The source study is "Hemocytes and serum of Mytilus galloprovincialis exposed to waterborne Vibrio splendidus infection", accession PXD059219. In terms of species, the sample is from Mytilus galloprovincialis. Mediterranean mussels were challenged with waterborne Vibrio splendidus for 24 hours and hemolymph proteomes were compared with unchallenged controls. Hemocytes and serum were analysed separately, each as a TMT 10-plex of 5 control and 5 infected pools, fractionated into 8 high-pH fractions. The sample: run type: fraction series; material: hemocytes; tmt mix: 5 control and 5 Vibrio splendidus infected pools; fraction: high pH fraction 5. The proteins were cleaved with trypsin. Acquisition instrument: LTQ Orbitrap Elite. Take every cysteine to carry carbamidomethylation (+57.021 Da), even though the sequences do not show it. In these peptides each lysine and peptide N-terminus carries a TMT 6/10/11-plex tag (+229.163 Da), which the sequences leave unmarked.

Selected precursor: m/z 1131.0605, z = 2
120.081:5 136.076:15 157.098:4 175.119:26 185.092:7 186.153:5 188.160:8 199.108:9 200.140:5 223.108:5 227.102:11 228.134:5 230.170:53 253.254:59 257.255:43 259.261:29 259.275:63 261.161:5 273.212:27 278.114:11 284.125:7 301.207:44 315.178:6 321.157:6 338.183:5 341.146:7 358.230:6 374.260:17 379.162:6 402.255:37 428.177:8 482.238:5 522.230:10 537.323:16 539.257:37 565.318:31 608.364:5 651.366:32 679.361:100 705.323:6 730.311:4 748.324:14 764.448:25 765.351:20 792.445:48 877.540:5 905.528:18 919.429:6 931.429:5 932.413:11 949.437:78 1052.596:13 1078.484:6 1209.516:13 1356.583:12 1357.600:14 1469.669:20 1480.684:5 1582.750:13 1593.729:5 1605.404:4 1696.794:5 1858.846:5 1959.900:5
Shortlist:
- ATYNIIFMEPSPEGGSYR (0.99)
Modified residues: only the fixed ones
Elemental formula: C99[13C]4H154N23[15N]O31S
Monoisotopic mass: 2260.1037 Da
Error: +1.2 ppm
Share of listed intensity explained: 75%
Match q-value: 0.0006
Precursor neutral mass: 2260.106 Da
Stretches of unproven order: P10-S11, P12-E13, G15-S16
Fragment matches:
120.081  imm(F)
136.076  imm(Y)
157.098  int PS-CO
175.119  y1
185.092  int PS
199.108  int EP-CO
200.140  int NI-CO
227.102  int EP
228.134  int NI
230.170  intact tag
261.161  int IF
273.212  a1
278.114  int YN
284.125  int PEG
301.207  b1
321.157  y2-NH3
338.183  y2
341.146  int PEGG
374.260  a2
379.162  int TYN
402.255  b2
428.177  int PEGGS
482.238  y4
522.230  y5-NH3
537.323  a3
539.257  y5
565.318  b3
651.366  a4
679.361  b4
748.324  y7-NH3
764.448  a5
765.351  y7
792.445  b5
905.528  b6
931.429  y9-H2O
932.413  y9-NH3
949.437  y9
1052.596  b7
1078.484  y10
1209.516  y11
1356.583  y12
1469.669  y13
1582.750  y14
1696.794  y15